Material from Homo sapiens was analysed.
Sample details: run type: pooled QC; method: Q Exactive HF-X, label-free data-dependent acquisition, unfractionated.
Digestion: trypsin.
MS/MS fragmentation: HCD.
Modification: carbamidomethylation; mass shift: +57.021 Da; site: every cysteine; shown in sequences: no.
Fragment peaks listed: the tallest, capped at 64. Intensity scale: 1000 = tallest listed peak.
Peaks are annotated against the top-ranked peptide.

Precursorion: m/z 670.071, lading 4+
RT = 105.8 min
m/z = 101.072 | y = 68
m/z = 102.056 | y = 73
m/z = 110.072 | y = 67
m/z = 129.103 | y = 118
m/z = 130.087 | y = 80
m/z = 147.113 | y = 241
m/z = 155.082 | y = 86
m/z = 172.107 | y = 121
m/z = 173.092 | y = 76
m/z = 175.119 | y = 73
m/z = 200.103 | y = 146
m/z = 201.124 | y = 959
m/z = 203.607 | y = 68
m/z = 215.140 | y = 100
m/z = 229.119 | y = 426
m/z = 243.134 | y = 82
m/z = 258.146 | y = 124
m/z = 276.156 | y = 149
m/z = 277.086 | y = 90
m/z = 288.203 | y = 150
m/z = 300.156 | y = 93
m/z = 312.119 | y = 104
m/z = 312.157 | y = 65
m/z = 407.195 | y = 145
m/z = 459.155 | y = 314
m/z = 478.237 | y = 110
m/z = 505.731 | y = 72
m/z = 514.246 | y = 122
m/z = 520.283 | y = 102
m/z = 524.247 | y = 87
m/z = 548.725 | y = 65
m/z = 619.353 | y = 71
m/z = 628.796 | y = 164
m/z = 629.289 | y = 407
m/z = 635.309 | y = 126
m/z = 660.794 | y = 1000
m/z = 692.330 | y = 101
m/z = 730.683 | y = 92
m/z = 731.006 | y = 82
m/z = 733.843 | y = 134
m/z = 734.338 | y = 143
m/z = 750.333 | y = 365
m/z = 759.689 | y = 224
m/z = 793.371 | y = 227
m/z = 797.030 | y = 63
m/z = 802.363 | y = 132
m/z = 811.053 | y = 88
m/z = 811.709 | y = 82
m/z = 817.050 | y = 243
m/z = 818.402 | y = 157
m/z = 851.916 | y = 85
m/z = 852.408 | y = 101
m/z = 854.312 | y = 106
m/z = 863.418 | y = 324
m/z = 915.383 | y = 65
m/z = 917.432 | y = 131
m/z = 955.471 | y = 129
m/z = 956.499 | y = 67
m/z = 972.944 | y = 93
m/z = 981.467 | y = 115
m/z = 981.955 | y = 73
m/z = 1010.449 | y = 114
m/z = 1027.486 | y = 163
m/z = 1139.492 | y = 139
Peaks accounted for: 175.119 = y1 +R; 288.203 = y2 +L; 818.402 = y7; 955.471 = y8 +H; 478.237 = y8++; 733.843 = y12++; 802.363 = y13++ +H; 851.916 = y14++ +V; 917.432 = y15++ +M; 981.467 = y16++ +Q; 692.330 = y17+++ +I; 730.683 = y18+++ +D; 759.689 = y19+++ +S; 793.371 = y20+++ +T; 817.050 = y21+++ +A; 229.119 = b2 +DL; 300.156 = b3 +A; 972.944 = y16-NH3++; 201.124 = a2; 101.072 = Imm-Q; 102.056 = Imm-E; 110.072 = Imm-H; 734.338 = y12++ isotope
Proposed sequence: DLATSDIQMVHHCTIHGNTEELR
Confidence in the match: almost certain, 99%
Elemental formula: C110H177N35O39S2 | Monoisotopic mass: 2676.2384 Da | Intensity explained: 40% | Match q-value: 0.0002 | Protein: Alpha-sarcoglycan (SGCA, Q16586) | Precursor neutral mass: 2676.255 Da | Residues whose order the peaks leave open: D1-L2, H12-I15, G17-E21
Probable co-eluting peptide: QAEM(+15.99)LDDLMEK, 2+, precursor 669.80. Ions: 147.113 = y1; 200.103 = b2; 276.156 = y2; 407.195 = y3; 520.283 = y4; 635.309 = y5; 750.333 = y6; 863.418 = y7; 1010.449 = y8; 1139.492 = y9